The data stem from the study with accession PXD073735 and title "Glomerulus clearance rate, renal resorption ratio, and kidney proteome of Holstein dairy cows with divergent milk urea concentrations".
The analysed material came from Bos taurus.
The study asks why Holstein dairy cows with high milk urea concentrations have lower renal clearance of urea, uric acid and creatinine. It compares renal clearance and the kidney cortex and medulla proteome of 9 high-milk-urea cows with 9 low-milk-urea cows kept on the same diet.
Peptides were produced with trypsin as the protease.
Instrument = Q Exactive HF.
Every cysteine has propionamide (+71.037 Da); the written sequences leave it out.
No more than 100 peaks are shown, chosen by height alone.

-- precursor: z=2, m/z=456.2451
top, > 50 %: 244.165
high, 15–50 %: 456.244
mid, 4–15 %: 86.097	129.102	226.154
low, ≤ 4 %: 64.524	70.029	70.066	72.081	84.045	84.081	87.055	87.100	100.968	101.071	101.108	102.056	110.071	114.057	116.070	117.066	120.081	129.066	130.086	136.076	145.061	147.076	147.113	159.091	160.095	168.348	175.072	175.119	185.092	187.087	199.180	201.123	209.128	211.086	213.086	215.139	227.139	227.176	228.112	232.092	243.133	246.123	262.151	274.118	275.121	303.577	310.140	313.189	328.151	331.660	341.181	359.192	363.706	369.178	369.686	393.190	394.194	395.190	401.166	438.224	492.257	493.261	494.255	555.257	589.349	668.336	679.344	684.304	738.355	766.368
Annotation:
147.113: y1
244.165: y2
175.072: b2
232.092: b3
668.336: b7
129.102: y1-H2O
130.086: y1-NH3
226.154: y2-H2O
227.139: y2-NH3
147.076: a2
456.244: precursor++
117.066: int SG-CO
145.061: int SG
70.066: immonium P
84.045: immonium E-H2O
84.081: immonium K-NH3
86.097: immonium L/I
101.108: immonium K
102.056: immonium E
87.100: immonium L/I M+1
Top hit: SSGEPLPPK
Reliability: strong, 90%
Elemental formula: C40H66N10O14
Protein's organism: Bos taurus
Stretches of unproven order: E4-P7